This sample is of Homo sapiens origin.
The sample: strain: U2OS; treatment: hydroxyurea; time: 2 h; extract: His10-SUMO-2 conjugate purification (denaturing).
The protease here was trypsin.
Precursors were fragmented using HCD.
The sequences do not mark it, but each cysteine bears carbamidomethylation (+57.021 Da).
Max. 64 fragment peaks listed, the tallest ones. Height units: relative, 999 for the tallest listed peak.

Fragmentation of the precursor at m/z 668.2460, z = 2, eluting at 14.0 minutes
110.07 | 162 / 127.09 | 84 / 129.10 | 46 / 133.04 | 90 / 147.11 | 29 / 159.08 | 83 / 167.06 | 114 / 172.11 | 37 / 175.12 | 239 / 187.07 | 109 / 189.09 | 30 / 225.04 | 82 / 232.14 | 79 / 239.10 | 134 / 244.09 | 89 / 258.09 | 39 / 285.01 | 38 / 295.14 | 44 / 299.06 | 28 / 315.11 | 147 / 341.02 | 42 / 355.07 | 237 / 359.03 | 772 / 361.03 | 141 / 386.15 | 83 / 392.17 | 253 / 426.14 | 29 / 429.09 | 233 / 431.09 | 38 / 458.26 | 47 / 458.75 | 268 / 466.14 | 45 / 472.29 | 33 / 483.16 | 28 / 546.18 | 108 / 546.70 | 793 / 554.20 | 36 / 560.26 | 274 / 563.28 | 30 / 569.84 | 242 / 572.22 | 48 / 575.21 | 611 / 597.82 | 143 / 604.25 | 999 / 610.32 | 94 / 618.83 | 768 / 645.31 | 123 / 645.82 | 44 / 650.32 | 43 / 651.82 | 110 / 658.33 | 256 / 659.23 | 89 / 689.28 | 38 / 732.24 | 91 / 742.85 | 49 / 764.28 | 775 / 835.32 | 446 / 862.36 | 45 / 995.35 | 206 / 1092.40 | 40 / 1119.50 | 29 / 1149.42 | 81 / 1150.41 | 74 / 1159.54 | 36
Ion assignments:
y5	604.25
y9^2	546.70
y6	764.28
y10^2	575.21
y7	835.32
y3	392.17
y1	175.12
y8	995.35
GPC internal	315.11
b2	187.07
b7	732.24
immonium C(cam)	133.04
b3	244.09
GPCA internal	386.15
a2	159.08
y10	1149.42
y2	232.14
b6	572.22
y9	1092.40
PC internal	258.09
b6-18	554.20
b5-18	483.16
Shortlist: {"GEGPCACPDCGR": "firm, 99%"}
Species: Homo sapiens | Precursor neutral mass: 1334.477 Da | Stretches of unproven order: G1-E2, P8-D9